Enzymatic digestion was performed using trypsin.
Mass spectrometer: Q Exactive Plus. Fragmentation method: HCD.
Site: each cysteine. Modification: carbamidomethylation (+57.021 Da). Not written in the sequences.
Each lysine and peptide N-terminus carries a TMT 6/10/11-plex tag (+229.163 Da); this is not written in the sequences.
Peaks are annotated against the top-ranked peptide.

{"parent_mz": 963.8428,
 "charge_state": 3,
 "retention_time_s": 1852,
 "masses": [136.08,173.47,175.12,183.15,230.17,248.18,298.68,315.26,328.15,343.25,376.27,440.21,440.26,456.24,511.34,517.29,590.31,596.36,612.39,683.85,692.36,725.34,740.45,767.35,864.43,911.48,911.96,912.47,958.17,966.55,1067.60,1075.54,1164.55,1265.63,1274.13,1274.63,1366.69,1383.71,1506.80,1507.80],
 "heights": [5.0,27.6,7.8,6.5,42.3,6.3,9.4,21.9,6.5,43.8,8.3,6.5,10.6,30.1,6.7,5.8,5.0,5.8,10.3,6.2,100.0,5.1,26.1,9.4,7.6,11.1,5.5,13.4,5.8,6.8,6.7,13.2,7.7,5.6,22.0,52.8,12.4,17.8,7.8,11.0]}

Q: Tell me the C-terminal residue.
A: Arginine, written R.

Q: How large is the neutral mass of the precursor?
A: It comes to 2888.507 Da, via (m/z − 1.00728) × 3.

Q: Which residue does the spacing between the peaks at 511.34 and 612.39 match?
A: The gap equals 101.05 and corresponds to threonine (T), which has a residue mass of 101.05.

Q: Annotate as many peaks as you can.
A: 175.12 y1 +R, 440.26 y4 +PAP, 596.36 y5 +R, 298.68 y5++, 911.48 y7 +WE, 456.24 y7++, 1383.71 y11, 692.36 y11++, 911.96 y15++, 1075.54 y18++ +PET, 343.25 b1 +L, 511.34 b3 +PA, 612.39 b4 +T, 740.45 b5 +Q, 966.55 b7 +PE, 1506.80 b12, 1366.69 y11-NH3, 683.85 y11-NH3++, 1265.63 b20-NH3++, 315.26 a1, 958.17 prec-NH3+++, 328.15 PET internal, 440.21 PLND internal, 230.17 whole tag, 1507.80 b12 13C

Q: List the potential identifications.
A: LPATQPETPLNDPLFDWERPAPR, 99%

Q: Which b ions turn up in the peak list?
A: b1, b3, b4, b5, b7 and b12.

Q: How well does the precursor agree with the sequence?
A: Compared with the calculated m/z (963.8414), the error amounts to +1.4 ppm.